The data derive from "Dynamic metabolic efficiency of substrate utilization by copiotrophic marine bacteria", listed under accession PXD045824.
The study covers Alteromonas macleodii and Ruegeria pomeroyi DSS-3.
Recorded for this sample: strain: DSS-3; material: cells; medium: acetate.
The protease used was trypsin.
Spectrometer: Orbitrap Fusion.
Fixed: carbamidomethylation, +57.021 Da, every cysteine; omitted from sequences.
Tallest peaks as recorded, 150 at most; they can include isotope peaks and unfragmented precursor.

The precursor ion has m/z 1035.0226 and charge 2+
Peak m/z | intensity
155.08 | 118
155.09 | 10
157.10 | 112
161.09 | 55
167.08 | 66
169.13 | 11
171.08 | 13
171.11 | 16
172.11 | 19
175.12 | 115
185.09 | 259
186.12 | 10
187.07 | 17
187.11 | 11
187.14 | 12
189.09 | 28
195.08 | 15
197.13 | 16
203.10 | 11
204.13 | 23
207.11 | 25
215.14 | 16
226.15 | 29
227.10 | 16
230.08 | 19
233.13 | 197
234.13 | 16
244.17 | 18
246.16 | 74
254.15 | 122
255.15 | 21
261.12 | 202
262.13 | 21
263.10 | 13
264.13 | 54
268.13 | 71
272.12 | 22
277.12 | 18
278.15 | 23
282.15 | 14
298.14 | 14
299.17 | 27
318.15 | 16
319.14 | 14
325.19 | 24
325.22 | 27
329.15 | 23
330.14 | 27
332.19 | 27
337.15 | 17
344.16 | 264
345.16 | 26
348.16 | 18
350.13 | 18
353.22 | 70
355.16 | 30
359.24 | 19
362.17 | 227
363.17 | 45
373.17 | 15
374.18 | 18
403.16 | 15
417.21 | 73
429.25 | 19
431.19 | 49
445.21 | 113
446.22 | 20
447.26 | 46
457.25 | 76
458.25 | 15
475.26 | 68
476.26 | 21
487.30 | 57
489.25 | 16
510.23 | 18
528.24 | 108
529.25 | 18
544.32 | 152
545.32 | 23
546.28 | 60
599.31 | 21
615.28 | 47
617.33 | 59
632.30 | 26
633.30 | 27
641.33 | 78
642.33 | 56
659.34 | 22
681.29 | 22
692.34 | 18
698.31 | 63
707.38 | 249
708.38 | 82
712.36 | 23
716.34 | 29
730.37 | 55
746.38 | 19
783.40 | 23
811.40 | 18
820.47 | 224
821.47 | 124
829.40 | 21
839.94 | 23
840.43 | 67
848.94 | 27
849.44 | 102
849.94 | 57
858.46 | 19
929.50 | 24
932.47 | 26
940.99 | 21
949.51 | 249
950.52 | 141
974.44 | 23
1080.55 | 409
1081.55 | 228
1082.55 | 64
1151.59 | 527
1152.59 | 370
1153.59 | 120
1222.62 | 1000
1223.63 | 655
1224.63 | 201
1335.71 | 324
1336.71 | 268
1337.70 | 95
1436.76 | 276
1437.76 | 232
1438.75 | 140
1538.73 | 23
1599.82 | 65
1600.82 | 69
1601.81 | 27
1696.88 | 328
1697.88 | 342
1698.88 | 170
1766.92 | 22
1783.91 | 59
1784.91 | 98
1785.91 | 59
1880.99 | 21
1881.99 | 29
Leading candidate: TSPSPYTIAAMEIYGGAIAR 99%
Modified residues: none; Elemental formula: C92H145N23O29S; Calculated mass: 2068.0299 Da; Mass error: +0.3 ppm; Backbone bonds with an ion: 17 of 19; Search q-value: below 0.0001; Source protein: Oxidoreductase, FAD-binding protein (SPOA0208, Q5LL21); Taxon: Ruegeria pomeroyi; Order not shown by the fragments: T1-S2, G16-A17
Peak annotations: [(1222.62, "y12"), (1223.63, "y12 iso1"), (1151.59, "y11"), (1080.55, "y10"), (1152.59, "y11 iso1"), (1697.88, "y16 iso1"), (1696.88, "y16"), (1335.71, "y13"), (1436.76, "y14"), (1336.71, "y13 iso1"), (344.16, "int(PYT-18)"), (185.09, "int(SP)"), (707.38, "y7"), (949.51, "y9"), (1437.76, "y14 iso1"), (1081.55, "y10 iso1"), (362.17, "int(PYT)"), (820.47, "y8"), (261.12, "int(PY)"), (1224.63, "y12 iso2"), (233.13, "int(PY-28)"), (1698.88, "y16 iso2"), (544.32, "y6"), (950.52, "y9 iso1"), (1438.75, "y14 iso2"), (821.47, "y8 iso1"), (1153.59, "y11 iso2"), (175.12, "y1"), (445.21, "int(PSPY)"), (157.10, "int(SP-28)"), (1784.91, "y17 iso1"), (1337.70, "y13 iso2"), (708.38, "y7 iso1"), (246.16, "y2"), (268.13, "b3-18"), (1600.82, "y15 iso1"), (475.26, "int(PYTI)"), (840.43, "y16-17^2"), (167.08, "int(SP-18)"), (1599.82, "y15"), (1082.55, "y10 iso2"), (617.33, "int(PYTIAA)"), (1783.91, "y17"), (1785.91, "y17 iso2"), (487.30, "y5"), (161.09, "a2"), (264.13, "int(PSP-18)"), (615.28, "b6-18"), (363.17, "int(PYT) iso1"), (355.16, "b4-18"), (189.09, "b2"), (848.94, "y16^2"), (330.14, "int(SPY-18)"), (1601.81, "y15 iso2"), (299.17, "int(GGAI)"), (345.16, "int(PYT-18) iso1"), (839.94, "y16-18^2"), (272.12, "int(SPS)"), (659.34, "int(PSPYTI)"), (476.26, "int(PYTI) iso1"), (829.40, "b8-18"), (940.99, "y18^2"), (262.13, "int(PY) iso1"), (359.24, "y3"), (374.18, "int(MEI)"), (348.16, "int(SPY)"), (215.14, "int(TI)"), (234.13, "int(PY-28) iso1"), (197.13, "int(TI-18)"), (373.17, "b4"), (282.15, "int(PSP)"), (171.08, "b2-18"), (187.14, "int(TI-28)")]